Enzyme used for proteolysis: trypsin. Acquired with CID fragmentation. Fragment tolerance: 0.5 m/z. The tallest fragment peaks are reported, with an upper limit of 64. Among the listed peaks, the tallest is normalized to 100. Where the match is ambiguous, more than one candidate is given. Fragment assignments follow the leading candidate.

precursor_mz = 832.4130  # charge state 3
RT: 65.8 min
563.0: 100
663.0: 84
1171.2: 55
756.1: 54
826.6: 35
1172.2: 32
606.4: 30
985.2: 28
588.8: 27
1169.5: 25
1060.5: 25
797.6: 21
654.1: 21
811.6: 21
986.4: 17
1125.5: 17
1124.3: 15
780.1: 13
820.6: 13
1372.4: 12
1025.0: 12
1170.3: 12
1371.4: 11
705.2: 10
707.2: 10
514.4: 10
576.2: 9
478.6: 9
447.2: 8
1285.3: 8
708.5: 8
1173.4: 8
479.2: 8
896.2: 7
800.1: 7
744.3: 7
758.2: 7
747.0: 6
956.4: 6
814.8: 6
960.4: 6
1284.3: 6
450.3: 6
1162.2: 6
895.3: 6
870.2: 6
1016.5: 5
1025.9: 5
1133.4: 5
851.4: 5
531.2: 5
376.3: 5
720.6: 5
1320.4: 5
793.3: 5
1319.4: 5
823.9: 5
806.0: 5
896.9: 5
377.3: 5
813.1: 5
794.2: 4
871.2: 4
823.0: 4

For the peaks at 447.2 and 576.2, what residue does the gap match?
The residue matching the gap of 129.0 is glutamate (E), residue mass 129.0.

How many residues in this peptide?
The peptide is 18 residues long.

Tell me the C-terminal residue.
Lysine [K].

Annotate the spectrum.
y2 at 447.2, y3 at 576.2, y4 at 705.2, y6 at 956.4, y6++ at 478.6, y8 at 1124.3, y8++ at 563.0, y9++ at 606.4, y10++ at 663.0, y12++ at 756.1, y13++ at 813.1, b4 at 707.2, b5 at 870.2, b6 at 985.2, b8 at 1171.2, b9 at 1284.3, b10 at 1371.4, b15++ at 960.4, b16++ at 1025.0, b17++ at 1060.5, y10-NH3++ or y10-H2O++ at 654.1, p-H2O+++ at 826.6, b8 iso1 at 1172.2

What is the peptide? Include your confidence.
[+229.1629]-FSGWYDADLSPAGH[+57.0215]EEAK[+229.1629] (confidence 0.85) / anything else (confidence 0.15)

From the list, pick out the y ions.
y2, y3, y4, y6, y8, y9, y10, y12 and y13.